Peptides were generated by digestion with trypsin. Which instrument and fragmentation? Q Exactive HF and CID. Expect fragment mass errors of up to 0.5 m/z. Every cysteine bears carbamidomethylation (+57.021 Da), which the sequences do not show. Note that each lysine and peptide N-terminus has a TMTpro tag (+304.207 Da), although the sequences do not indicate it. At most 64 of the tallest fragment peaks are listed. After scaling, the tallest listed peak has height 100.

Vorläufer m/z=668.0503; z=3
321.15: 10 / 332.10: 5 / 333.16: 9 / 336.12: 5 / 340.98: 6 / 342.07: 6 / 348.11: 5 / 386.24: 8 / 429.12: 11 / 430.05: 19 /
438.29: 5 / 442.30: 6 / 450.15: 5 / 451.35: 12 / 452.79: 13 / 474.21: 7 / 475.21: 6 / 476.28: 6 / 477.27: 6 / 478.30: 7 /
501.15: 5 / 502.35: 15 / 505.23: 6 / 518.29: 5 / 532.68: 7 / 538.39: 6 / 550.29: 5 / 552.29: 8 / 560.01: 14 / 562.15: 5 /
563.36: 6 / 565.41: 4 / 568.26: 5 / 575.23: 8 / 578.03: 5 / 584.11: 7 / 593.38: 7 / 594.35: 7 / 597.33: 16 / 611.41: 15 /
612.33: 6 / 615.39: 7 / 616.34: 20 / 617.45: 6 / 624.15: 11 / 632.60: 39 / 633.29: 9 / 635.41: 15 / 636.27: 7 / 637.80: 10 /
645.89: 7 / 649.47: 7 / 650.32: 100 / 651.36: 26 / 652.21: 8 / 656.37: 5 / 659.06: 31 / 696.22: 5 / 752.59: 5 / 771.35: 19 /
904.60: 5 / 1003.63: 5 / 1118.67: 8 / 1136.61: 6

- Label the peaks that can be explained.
  451.35,y1
452.79,b5++
502.35,b6++
560.01,b7++
563.36,b2-H2O
593.38,y2-H2O
594.35,y2-NH3
597.33,y7-H2O++
611.41,y2
612.33,y2 isotope
616.34,b8++
650.32,a3
771.35,y3
904.60,b5
1003.63,b6
1118.67,b7

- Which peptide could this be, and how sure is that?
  {"YIPLIVDICCK": 0.99}

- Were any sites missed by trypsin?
  Missed sites: 0.

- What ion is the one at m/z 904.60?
  That peak, m/z 904.60, is b5: the first 5 residues (YIPLI), charge 1+.